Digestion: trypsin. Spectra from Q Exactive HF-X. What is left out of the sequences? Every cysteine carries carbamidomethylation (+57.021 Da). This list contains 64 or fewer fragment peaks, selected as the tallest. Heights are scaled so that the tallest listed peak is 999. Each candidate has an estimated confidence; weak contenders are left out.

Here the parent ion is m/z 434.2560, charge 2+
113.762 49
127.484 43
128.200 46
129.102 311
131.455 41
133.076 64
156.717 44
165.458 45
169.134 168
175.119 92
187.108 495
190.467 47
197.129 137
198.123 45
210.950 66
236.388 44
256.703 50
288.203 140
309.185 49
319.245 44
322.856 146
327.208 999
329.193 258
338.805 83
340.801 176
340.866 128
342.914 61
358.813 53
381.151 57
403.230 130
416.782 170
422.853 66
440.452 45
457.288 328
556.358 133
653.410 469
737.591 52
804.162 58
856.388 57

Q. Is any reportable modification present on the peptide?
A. No.

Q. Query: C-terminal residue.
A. Arginine, symbol R.

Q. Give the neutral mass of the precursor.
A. 866.497 Da; that is (m/z − 1.00728) times 2.

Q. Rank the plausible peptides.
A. DVPVKPGR
Match confidence: 0.99

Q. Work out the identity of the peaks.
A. 175.119 [y1], 329.193 [y3], 457.288 [y4], 556.358 [y5], 653.410 [y6], 327.208 [y6^2], 187.108 [a2], 169.134 [internal VP-CO], 197.129 [internal VP]

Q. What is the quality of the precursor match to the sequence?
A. The expected m/z is 434.2560, making the error +0.1 ppm.

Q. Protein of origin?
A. ESX-5 secretion system protein EccC5 (eccC5, P9WNA5, Mycobacterium tuberculosis), residues 1061 to 1068.